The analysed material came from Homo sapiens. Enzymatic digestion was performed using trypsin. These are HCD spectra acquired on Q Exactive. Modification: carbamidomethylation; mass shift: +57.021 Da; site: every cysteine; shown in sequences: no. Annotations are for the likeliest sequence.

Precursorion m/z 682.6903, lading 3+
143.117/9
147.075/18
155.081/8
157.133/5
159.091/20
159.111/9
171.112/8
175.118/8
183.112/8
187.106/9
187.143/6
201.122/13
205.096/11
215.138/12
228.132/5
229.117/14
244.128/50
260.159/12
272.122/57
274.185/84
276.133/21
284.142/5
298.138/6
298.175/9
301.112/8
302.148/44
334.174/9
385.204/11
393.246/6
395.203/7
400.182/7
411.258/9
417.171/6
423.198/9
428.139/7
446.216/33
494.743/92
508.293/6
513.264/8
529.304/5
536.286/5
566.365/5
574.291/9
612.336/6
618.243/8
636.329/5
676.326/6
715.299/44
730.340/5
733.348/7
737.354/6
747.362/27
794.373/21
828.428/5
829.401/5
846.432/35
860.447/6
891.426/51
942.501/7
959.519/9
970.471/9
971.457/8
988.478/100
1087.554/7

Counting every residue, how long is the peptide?
Residue count: 19.

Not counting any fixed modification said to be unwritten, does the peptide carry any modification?
No.

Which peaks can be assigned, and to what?
m/z 175.118: y_1
m/z 274.185: y_2
m/z 574.291: y_5
m/z 737.354: y_6
m/z 794.373: y_7
m/z 891.426: y_8
m/z 446.216: y_8++
m/z 988.478: y_9
m/z 494.743: y_9++
m/z 1087.554: y_10
m/z 171.112: b_2
m/z 334.174: b_3
m/z 747.362: b_7
m/z 846.432: b_8
m/z 959.519: b_9
m/z 970.471: y_9-H2O
m/z 971.457: y_9-NH3
m/z 730.340: b_7-NH3
m/z 829.401: b_8-NH3
m/z 143.117: a_2
m/z 155.081: PG internal
m/z 201.122: ID-CO internal
m/z 228.132: QV internal
m/z 229.117: ID internal
m/z 301.112: DGQ internal
m/z 400.182: DGQV internal
m/z 618.243: PGYGQD internal

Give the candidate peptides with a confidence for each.
VAYIDGQVLVPPGYGQDVR (prob. 0.99)